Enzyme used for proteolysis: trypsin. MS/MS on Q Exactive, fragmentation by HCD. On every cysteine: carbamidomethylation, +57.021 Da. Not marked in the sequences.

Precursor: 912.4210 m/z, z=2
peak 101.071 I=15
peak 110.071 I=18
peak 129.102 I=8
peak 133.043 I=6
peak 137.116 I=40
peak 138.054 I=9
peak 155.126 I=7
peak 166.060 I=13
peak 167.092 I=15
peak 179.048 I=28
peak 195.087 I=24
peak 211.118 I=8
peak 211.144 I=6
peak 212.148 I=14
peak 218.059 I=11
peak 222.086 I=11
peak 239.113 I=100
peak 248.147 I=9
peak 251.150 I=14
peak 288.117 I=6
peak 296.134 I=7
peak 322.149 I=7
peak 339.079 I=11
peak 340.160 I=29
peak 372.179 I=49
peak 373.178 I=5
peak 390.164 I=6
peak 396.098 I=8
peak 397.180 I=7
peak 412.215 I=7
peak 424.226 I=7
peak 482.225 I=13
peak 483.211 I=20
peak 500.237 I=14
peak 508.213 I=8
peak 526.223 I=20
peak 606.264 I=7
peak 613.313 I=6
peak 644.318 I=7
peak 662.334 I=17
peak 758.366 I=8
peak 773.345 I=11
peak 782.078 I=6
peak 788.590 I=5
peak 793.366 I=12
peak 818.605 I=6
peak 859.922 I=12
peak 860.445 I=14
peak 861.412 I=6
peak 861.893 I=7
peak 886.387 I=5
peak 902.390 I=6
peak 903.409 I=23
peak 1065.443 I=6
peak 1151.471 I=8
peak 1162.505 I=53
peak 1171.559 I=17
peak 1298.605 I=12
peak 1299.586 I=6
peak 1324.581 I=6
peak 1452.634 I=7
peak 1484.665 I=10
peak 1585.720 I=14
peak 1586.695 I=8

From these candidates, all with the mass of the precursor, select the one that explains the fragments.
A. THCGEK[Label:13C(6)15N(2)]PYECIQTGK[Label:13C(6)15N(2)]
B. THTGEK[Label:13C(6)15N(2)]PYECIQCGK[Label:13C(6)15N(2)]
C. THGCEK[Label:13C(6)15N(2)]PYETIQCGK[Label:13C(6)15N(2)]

B

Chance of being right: 99%
Peak labels:
* 239.11 = b2
* 1162.51 = y9
* 372.18 = y3
* 137.12 = y1-18
* 340.16 = b3
* 903.41 = parent-18^2+
* 526.22 = b5
* 483.21 = y4-17
* 110.07 = Imm-H
* 662.33 = b6
* 101.07 = Imm-Q
* 212.15 = y2
* 1585.72 = y13
* 500.24 = y4
* 482.23 = y4-18
* 793.37 = y13^2+
* 1298.61 = y10
* 773.35 = y6
* 218.06 = internal CG
* 1484.67 = y12
* 211.12 = a2
* 508.21 = b5-18
* 155.13 = y1
* 644.32 = b6-18
* 861.89 = y14^2+
* 424.23 = internal TGEK[Label:13C(6)15N(2)]
* 606.26 = b10^2+
* 296.13 = internal HTG
* 322.15 = b3-18
* 397.18 = b4
* 390.16 = internal PYE
* 613.31 = y5
* 288.12 = internal TGE
* 133.04 = Imm-C(cam)
* 902.39 = y7
* 1065.44 = y8